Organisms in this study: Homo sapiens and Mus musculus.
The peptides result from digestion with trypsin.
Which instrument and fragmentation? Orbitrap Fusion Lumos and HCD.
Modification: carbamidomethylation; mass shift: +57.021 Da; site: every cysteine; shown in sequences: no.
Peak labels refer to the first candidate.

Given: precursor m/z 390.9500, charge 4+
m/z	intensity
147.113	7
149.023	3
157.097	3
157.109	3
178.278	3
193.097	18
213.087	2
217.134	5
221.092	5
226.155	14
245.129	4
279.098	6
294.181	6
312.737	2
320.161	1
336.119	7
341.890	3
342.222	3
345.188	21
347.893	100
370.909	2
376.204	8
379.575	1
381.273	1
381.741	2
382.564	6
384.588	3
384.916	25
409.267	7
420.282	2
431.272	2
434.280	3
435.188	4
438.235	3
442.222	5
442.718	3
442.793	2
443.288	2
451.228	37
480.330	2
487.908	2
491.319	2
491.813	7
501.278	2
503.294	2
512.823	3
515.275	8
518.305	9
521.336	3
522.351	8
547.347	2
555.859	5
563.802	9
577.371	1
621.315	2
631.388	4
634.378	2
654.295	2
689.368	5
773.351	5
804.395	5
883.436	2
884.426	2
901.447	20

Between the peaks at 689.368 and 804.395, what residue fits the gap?
With a residue mass of 115.027, aspartate (D) matches the gap of 115.027.

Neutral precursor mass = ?
1559.771 Da, which is the difference m/z − 1.00728 multiplied by 4.

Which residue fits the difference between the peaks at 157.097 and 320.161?
Gap: 163.064 | Match: tyrosine (Y) | Residue mass: 163.063

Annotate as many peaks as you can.
147.11 → y1
689.37 → y6
345.19 → y6(2+)
804.40 → y7
901.45 → y8
451.23 → y8(2+)
515.28 → y9(2+)
563.80 → y10(2+)
376.20 → y10(3+)
621.32 → y11(2+)
487.91 → y13(3+)
157.10 → b2
320.16 → b3
435.19 → b4
883.44 → y8-18
884.43 → y8-17
442.22 → y8-18(2+)
442.72 → y8-17(2+)
336.12 → GYD internal
438.24 → DPKP internal
654.30 → PDGRNN internal

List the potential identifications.
VGYDPKPDGRNNTK
Posterior probability: 98%